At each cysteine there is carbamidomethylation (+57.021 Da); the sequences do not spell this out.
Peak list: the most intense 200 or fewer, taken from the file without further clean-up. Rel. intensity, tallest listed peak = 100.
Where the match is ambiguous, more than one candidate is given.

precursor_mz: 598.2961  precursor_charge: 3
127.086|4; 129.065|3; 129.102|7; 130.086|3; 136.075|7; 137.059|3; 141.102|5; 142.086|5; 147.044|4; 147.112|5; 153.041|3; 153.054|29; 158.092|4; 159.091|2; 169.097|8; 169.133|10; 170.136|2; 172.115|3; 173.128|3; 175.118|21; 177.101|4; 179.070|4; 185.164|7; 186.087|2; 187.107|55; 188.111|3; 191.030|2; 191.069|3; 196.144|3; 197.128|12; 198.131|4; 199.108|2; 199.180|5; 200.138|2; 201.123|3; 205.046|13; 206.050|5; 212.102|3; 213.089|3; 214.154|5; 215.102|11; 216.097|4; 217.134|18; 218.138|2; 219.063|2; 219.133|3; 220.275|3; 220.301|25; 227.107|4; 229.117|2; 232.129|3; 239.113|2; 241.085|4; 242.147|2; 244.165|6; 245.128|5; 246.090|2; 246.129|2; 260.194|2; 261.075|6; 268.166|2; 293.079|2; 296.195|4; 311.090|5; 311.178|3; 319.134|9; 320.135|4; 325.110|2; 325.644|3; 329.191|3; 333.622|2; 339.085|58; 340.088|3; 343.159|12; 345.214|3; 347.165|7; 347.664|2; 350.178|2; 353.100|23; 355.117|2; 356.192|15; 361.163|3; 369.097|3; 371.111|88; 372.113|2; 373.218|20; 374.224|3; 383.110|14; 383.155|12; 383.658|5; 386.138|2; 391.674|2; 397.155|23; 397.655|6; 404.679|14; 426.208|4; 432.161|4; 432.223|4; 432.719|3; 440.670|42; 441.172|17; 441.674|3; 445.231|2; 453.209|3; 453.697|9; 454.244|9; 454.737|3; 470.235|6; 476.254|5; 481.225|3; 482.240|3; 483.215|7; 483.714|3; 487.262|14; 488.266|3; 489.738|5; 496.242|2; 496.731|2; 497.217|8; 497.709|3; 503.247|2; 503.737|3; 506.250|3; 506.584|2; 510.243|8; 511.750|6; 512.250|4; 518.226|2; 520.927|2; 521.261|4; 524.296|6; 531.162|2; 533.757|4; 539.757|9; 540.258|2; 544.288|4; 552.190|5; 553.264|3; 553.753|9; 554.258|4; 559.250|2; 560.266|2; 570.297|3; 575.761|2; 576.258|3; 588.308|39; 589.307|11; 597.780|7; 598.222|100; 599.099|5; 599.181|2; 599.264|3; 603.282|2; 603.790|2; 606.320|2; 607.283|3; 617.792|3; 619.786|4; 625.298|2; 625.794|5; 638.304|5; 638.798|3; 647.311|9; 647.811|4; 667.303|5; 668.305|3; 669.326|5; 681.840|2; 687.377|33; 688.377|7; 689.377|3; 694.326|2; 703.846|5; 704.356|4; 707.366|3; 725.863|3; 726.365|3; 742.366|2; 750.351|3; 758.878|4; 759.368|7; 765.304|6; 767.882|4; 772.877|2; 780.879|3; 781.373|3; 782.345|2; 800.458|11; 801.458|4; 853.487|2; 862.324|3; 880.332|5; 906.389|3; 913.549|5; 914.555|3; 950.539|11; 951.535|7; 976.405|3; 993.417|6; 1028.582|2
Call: DVQIVGDDLLVTNPTR, carrying a calcium ion in place of two protons (+37.947 Da) at an undetermined site (very likely)
Ion assignments: 158.092: y(1)-NH3 | 175.118: y(1) | 187.107: a(2) | 188.111: a(2)+i | 215.102: b(2) | 343.159: b(3) | 356.192: y(3)-NH3 | 373.218: y(3) | 374.224: y(3)+i | 470.235: y(4)-NH3 | 487.262: y(4) | 488.266: y(4)+i | 570.297: y(5)-H2O | 588.308: y(5) | 589.307: y(5)+i | 619.786: y(11)²⁺ | 669.326: y(12)²⁺ | 687.377: y(6) | 688.377: y(6)+i | 689.377: y(6)+2i | 725.863: y(13)²⁺ | 726.365: y(13)²⁺+i | 765.304: b(7) | 780.879: y(14)-H2O²⁺ | 800.458: y(7) | 801.458: y(7)+i | 862.324: b(8)-H2O | 880.332: b(8) | 913.549: y(8) | 914.555: y(8)+i | 993.417: b(9)

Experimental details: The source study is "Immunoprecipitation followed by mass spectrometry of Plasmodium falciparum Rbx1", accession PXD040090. Material from Plasmodium falciparum 3D7 was analysed. Sample details: treatment: Myc-Trap immunoprecipitation; extract: anti-Myc immunoprecipitate eluate. Protease for the digest: trypsin. These are HCD spectra acquired on Q Exactive HF.